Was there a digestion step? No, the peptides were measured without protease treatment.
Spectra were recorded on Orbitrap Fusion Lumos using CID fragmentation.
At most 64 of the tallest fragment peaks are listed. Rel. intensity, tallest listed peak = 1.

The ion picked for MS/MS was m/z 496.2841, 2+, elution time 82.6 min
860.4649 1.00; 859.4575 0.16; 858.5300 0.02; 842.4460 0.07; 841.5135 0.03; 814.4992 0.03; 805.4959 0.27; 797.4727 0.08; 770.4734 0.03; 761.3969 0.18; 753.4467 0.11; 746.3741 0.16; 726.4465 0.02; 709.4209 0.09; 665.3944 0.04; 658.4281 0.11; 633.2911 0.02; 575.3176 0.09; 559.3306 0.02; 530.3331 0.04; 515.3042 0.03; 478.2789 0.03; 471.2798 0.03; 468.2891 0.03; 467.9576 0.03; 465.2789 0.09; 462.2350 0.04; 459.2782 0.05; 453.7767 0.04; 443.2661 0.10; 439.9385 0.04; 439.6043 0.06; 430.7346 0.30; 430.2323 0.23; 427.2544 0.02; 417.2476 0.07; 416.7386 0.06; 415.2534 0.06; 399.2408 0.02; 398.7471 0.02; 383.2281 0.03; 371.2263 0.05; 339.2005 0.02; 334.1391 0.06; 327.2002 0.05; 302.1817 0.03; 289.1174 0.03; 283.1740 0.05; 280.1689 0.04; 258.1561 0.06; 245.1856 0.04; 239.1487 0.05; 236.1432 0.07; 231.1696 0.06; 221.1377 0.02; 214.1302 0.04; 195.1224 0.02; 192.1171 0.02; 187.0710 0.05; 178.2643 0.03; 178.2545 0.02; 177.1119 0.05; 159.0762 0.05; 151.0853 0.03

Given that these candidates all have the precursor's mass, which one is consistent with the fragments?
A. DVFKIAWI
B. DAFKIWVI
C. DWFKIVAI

Option: B; peptide: DAFKIWVI. b and y ions matched in the spectrum: 3 for A, 12 for B and 2 for C.

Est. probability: 99%
Fragment annotation:
231.17 y2+
417.25 y3+
530.33 y4+
658.43 y5+
805.50 y6+
187.07 b2+
334.14 b3+
462.24 b4+
575.32 b5+
761.40 b6+
860.46 b7+
430.73 b7++
399.24 y3-H2O+
159.08 a2+